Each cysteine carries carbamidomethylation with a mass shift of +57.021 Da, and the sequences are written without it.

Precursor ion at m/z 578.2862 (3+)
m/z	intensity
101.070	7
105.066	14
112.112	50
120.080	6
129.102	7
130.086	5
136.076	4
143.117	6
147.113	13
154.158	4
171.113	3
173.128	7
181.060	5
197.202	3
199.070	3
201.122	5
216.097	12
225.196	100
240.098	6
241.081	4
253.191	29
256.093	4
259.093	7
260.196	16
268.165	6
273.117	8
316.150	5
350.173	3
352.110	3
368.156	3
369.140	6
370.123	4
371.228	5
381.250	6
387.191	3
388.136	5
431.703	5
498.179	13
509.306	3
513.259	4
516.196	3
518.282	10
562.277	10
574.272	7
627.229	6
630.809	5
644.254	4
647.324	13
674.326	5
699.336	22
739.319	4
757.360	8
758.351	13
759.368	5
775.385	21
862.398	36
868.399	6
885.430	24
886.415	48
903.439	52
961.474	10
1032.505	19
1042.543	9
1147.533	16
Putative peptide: SQGLSLDAVYHCLNR
Certainty: 0.99
Modifications: only the fixed ones | Chemical formula: C73H117N23O24S | Theoretical neutral mass: 1731.8363 Da | Mass error: +0.3 ppm | Order taken from the database: S1-Q2, C12-R15
Identified fragments: 562.277 y4+, 699.336 y5+, 350.173 y5++, 862.398 y6+, 431.703 y6++, 961.474 y7+, 1032.505 y8+, 1147.533 y9+, 574.272 y9++, 630.809 y10++, 674.326 y11++, 216.097 b2+, 273.117 b3+, 199.070 b2-NH3+, 256.093 b3-NH3+, 316.150 internal SLD, 371.228 internal GLSL, 387.191 internal SLDA, 101.070 imm. Q, 136.076 imm. Y

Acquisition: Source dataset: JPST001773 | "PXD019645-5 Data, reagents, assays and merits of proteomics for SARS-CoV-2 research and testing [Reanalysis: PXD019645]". Protein digestion was performed with trypsin. Spectra were acquired on Orbitrap Fusion Lumos.